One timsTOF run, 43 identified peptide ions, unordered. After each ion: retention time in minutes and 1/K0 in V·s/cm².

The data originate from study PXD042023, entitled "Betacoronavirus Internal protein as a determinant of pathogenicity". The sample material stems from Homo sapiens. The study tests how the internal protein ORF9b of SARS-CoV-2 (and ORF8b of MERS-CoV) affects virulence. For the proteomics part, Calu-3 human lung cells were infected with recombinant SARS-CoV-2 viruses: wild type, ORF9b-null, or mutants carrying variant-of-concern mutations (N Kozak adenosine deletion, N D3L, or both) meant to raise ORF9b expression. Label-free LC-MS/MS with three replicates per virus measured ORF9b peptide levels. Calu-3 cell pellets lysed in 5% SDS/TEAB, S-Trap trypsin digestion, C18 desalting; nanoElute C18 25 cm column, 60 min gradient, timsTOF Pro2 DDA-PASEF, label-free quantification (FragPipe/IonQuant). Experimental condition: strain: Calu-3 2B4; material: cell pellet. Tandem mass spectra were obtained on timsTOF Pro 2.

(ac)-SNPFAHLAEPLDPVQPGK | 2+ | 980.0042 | 46.6 min | 1.174
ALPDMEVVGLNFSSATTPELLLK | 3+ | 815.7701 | 54.0 min | 1.088
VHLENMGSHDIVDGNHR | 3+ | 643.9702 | 18.7 min | 0.858
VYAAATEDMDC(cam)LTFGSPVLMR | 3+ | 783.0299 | 48.2 min | 0.991
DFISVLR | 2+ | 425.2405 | 40.3 min | 0.794
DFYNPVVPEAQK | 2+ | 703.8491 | 36.0 min | 0.974
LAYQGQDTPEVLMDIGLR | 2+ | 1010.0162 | 48.3 min | 1.209
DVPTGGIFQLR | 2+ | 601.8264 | 42.1 min | 0.897
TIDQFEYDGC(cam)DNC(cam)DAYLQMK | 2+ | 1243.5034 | 40.6 min | 1.273
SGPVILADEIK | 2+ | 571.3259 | 35.1 min | 0.924
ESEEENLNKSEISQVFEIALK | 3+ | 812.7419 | 47.0 min | 0.939
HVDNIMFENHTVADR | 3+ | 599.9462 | 23.8 min | 0.896
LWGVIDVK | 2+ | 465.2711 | 39.7 min | 0.825
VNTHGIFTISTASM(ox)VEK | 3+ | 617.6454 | 32.2 min | 0.879
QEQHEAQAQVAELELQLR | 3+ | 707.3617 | 36.7 min | 0.973
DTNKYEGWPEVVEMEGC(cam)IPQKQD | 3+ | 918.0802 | 43.0 min | 0.986
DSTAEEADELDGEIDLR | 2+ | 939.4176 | 40.5 min | 1.126
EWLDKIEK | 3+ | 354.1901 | 26.2 min | 0.703
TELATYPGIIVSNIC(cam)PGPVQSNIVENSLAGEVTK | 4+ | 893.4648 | 51.8 min | 0.966
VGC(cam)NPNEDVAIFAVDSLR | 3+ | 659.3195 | 45.9 min | 0.933
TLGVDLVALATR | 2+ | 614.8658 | 45.6 min | 0.949
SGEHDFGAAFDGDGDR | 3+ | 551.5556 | 24.6 min | 0.795
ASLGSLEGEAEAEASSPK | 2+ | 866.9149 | 34.6 min | 1.113
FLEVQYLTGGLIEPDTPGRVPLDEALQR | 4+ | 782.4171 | 51.1 min | 1.018
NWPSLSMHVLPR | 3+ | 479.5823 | 39.5 min | 0.846
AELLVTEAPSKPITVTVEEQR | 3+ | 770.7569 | 38.0 min | 1.053
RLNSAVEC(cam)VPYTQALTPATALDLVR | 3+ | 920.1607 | 47.3 min | 1.035
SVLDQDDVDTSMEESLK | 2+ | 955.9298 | 38.8 min | 1.136
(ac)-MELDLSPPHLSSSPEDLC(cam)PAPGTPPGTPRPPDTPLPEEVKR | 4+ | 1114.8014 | 45.7 min | 1.087
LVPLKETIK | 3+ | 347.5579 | 21.6 min | 0.743
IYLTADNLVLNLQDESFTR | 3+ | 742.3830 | 50.7 min | 0.921
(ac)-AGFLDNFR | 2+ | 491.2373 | 48.9 min | 0.842
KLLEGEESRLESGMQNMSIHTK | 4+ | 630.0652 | 32.1 min | 0.915
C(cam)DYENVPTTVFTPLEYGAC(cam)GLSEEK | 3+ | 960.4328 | 49.1 min | 1.059
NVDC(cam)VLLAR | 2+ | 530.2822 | 29.6 min | 0.848
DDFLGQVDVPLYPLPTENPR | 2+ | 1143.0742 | 52.0 min | 1.274
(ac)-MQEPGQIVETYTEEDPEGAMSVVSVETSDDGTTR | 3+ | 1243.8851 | 52.3 min | 1.190
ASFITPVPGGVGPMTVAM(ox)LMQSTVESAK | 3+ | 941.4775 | 55.5 min | 1.008
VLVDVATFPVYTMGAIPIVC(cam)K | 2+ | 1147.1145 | 54.0 min | 1.272
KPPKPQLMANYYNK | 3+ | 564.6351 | 19.5 min | 0.840
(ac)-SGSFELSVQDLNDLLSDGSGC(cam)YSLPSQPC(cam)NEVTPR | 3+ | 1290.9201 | 57.0 min | 1.243
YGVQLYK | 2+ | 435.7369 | 24.2 min | 0.767
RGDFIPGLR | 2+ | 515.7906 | 27.4 min | 0.849